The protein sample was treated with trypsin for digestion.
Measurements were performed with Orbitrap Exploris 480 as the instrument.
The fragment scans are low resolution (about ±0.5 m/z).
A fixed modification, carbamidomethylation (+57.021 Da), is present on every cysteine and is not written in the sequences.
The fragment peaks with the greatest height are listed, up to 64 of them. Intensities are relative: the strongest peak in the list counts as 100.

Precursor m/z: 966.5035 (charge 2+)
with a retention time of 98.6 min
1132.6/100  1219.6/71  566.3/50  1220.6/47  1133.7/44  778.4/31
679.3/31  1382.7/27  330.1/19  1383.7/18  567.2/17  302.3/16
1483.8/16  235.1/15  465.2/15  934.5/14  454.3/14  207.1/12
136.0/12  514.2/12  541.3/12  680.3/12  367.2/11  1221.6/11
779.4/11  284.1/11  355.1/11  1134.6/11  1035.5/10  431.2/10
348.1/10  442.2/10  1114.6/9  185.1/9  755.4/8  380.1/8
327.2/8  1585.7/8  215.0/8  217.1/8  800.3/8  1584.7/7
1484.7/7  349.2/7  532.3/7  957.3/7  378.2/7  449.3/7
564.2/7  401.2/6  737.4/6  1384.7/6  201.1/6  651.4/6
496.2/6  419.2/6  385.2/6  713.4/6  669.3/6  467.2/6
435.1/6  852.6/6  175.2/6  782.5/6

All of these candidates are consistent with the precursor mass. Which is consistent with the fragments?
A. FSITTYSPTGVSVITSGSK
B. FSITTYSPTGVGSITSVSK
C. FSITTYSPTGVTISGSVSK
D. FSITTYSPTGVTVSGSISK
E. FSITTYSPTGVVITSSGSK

Answer: E, FSITTYSPTGVVITSSGSK. Matches (b and y ions) = 15 for A, 14 for B, 15 for C, 15 for D and 17 for E.

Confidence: confident, 99%
Assignments: 1132.6: y12; 1219.6: y13; 566.3: y6; 1220.6: y13 13C; 1133.7: y12 13C; 778.4: y8; 679.3: y7; 1382.7: y14; 330.1: b3-H2O; 1383.7: y14 13C; 567.2: y6 13C; 1483.8: y15; 235.1: b2; 465.2: y5; 934.5: y10; 207.1: a2; 136.0: immonium Y; 680.3: y7 13C; 779.4: y8 13C; 1035.5: y11; 431.2: b4-H2O; 348.1: b3; 1114.6: y12-H2O; 1585.7: y16 13C; 800.3: b7; 1584.7: y16; 1484.7: y15 13C; 532.3: b5-H2O; 378.2: y4; 449.3: b4; 713.4: b6; 782.5: b7-H2O